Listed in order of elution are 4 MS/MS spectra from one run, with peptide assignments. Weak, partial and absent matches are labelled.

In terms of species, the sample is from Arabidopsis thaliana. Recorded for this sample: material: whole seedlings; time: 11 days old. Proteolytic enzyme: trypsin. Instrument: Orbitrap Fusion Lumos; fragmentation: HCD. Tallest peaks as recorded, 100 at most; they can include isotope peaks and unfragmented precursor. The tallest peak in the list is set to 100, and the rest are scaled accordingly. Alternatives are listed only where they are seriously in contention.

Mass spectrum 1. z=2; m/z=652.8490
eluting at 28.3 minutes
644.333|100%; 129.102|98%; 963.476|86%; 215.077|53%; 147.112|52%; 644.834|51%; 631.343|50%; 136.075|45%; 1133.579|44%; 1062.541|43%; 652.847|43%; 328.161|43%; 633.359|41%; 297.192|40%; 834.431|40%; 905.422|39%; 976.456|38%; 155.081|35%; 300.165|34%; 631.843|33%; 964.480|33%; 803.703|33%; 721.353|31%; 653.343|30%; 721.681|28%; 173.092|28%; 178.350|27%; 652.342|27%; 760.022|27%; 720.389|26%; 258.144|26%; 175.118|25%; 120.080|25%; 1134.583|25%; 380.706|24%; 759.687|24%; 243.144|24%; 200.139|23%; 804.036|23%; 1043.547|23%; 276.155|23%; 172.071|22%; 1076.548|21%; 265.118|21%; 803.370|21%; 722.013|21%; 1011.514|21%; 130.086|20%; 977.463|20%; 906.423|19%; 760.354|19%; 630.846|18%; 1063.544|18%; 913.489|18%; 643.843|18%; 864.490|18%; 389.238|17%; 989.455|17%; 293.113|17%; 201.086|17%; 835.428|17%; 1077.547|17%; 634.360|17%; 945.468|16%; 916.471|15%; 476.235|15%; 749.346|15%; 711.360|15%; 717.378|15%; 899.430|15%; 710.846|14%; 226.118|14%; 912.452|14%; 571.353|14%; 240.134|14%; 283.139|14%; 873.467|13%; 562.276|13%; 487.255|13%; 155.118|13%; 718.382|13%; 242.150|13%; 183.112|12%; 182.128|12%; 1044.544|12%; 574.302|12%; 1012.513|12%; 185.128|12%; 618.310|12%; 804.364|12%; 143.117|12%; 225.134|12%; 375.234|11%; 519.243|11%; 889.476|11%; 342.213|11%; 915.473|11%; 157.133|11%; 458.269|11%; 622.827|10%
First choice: (+43.01)-KAVENSPFLEK, probability 90%
Mass error: +4.8 ppm; Order not fixed by the main ion series: P7-F8
Peak labels: 644.33 is parent-NH3²⁺, 129.10 is y1-H2O, 963.48 is y8, 147.11 is y1, 644.83 is parent-NH3²⁺ iso1, 1133.58 is y10, 1062.54 is y9, 652.85 is parent²⁺, 633.36 is y5, 834.43 is y7, 964.48 is y8 iso1, 653.34 is parent²⁺ iso1, 720.39 is y6, 258.14 is y2-H2O, 120.08 is imm F, 1134.58 is y10 iso1, 243.14 is b2, 276.16 is y2, 1011.51 is b9-H2O, 130.09 is y1-NH3, 1063.54 is y9 iso1, 643.84 is parent-H2O²⁺, 389.24 is y3, 835.43 is y7 iso1, 634.36 is y5 iso1, 945.47 is y8-H2O, 899.43 is b8-NH3, 226.12 is b2-NH3, 487.26 is internal PFLE, 1012.51 is b9-H2O iso1, 225.13 is b2-H2O, 342.21 is b3

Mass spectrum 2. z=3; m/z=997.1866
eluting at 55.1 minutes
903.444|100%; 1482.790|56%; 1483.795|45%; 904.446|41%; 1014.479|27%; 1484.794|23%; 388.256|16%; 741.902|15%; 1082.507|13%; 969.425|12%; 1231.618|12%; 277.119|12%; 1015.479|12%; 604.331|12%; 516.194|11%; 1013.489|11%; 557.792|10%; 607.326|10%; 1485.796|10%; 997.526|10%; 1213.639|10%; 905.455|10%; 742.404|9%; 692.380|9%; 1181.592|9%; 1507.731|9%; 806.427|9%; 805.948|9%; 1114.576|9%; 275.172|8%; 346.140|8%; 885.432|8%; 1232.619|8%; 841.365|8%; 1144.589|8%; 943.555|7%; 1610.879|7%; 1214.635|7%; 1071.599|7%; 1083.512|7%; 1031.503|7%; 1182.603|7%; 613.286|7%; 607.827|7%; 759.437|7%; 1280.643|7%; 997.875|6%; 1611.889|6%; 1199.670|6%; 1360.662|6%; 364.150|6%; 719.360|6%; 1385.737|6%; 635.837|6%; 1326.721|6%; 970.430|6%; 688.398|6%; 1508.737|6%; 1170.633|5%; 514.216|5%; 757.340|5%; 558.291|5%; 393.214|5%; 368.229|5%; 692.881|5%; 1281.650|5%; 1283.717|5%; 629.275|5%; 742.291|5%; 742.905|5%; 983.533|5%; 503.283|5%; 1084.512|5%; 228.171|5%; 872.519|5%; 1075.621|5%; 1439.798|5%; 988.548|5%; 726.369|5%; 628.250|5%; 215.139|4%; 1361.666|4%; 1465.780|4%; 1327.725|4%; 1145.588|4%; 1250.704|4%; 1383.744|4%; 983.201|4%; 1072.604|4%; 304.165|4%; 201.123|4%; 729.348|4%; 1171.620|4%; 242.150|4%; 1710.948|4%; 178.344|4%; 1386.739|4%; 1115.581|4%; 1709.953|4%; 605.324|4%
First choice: (+57.02)-VTKSKPETGEVIGVFESLQPSDTDLGAK, probability 65%; else VTK(+57.02)SKPETGEVIGVFESLQPSDTDLGAK, probability 5%; else another sequence or form, probability 30%
Too few site-determining ions to place the modification firmly.
Peak labels, taking the likeliest candidate: 903.44 is y9, 904.45 is y9 iso1, 1014.48 is y10-NH3, 388.26 is y4, 1231.62 is y12, 277.12 is internal FE, 1015.48 is y10-NH3 iso1, 604.33 is y6, 516.19 is internal PSDTD, 1013.49 is y10-H2O, 557.79 is b10²⁺, 607.33 is b11²⁺, 1213.64 is b11, 905.46 is y9 iso2, 692.38 is b13²⁺, 1507.73 is y14, 1114.58 is b10, 275.17 is y3, 346.14 is internal FES-H2O, 885.43 is y9-H2O, 1232.62 is y12 iso1, 1144.59 is y11, 1214.64 is b11 iso1, 1031.50 is y10, 613.29 is internal PETGEV, 607.83 is b11²⁺ iso1, 1360.66 is y13, 364.15 is internal FES, 719.36 is y7, 1326.72 is b12, 1508.74 is y14 iso1, 514.22 is internal PETGE, 558.29 is b10²⁺ iso1, 368.23 is b3-H2O, 692.88 is b13²⁺ iso1, 629.28 is internal PSDTDL, 503.28 is y5, 1361.67 is y13 iso1, 1465.78 is b14-NH3, 1327.73 is b12 iso1, 1145.59 is y11 iso1, 1383.74 is b13, 304.17 is internal GVF, 201.12 is y2-NH3, 242.15 is internal LQ, 1115.58 is b10 iso1

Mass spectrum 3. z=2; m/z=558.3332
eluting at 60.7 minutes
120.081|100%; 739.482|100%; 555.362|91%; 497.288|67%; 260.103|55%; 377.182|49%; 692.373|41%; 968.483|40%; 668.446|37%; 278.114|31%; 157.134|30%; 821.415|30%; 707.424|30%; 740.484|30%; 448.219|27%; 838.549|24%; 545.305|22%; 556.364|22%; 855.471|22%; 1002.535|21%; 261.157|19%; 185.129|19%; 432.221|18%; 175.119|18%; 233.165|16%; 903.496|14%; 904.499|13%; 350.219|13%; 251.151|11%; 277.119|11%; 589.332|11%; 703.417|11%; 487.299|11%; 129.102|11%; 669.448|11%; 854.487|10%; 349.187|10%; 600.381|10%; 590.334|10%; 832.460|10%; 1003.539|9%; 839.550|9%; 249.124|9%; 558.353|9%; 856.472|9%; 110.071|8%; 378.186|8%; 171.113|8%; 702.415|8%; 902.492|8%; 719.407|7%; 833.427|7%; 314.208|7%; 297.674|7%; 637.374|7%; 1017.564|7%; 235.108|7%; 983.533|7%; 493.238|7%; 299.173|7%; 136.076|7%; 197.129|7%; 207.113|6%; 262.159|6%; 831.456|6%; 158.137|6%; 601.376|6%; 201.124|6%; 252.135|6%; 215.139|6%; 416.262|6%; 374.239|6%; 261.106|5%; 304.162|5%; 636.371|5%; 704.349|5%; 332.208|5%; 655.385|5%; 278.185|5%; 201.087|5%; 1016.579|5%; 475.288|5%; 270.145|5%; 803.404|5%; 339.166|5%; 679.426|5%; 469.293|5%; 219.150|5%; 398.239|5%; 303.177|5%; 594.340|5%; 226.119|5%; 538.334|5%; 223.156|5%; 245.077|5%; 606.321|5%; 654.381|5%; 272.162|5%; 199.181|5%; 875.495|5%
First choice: (+43.01)-SFVALPVIAR, probability 90%
Mass error: +1.8 ppm; Order not fixed by the main ion series: S1-F2, P6-A9
Peak labels: 120.08 is imm F, 739.48 is y7, 555.36 is y5, 260.10 is b2-H2O, 377.18 is b3, 668.45 is y6, 278.11 is b2, 740.48 is y7 iso1, 448.22 is b4, 838.55 is y8, 556.36 is y5 iso1, 175.12 is y1, 669.45 is y6 iso1, 349.19 is a3, 839.55 is y8 iso1, 378.19 is b3 iso1, 261.11 is b2-H2O iso1, 278.19 is y5²⁺, 538.33 is y5-NH3

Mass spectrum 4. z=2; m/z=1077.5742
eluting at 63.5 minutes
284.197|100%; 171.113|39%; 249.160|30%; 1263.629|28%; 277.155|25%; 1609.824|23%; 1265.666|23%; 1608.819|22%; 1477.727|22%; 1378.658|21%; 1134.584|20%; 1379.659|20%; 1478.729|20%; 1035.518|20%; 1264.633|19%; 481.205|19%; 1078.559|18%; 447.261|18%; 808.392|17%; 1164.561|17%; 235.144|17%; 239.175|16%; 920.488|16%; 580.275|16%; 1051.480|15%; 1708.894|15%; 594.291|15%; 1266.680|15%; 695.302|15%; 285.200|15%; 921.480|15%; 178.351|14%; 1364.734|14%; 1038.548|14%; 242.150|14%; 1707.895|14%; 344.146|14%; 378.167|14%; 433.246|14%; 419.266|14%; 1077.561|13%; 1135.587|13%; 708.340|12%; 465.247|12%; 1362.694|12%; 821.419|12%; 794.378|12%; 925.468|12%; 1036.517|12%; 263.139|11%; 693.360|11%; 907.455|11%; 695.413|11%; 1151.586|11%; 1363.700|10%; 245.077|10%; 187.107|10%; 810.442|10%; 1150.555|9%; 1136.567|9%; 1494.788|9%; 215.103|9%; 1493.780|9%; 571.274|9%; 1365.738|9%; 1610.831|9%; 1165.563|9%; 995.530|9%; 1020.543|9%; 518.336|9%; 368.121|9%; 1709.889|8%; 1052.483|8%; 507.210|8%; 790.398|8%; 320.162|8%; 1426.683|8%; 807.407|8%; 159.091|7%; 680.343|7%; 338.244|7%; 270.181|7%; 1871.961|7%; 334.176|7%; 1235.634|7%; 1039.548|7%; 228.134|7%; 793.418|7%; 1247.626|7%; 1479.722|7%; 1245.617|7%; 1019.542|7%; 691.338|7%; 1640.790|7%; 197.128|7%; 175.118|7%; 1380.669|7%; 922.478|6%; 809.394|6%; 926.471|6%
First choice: GILYVDEVNLLDDHLVDVL, probability 99%
Mass error: +3.8 ppm; Peptide ends: one end was not made by the enzyme; Order not fixed by the main ion series: G1-I2, N9-L10, H14-L19
Peak labels: 284.20 is b3, 171.11 is b2, 1609.82 is y14 iso1, 1265.67 is y11, 1608.82 is y14, 481.21 is internal LDDH, 447.26 is b4, 1708.89 is y15 iso1, 285.20 is b3 iso1, 1364.73 is y12, 1038.55 is y9, 1707.90 is y15, 344.15 is internal VDE, 378.17 is internal YVD, 419.27 is a4, 465.25 is internal DHLV, 925.47 is y8, 907.46 is y8-H2O, 695.41 is y6, 810.44 is y7, 1494.79 is y13 iso1, 1493.78 is y13, 1365.74 is y12 iso1, 1610.83 is y14 iso2, 1020.54 is y9-H2O, 368.12 is internal DDH, 1709.89 is y15 iso2, 507.21 is internal YVDE, 790.40 is b7, 1039.55 is y9 iso1, 926.47 is y8 iso1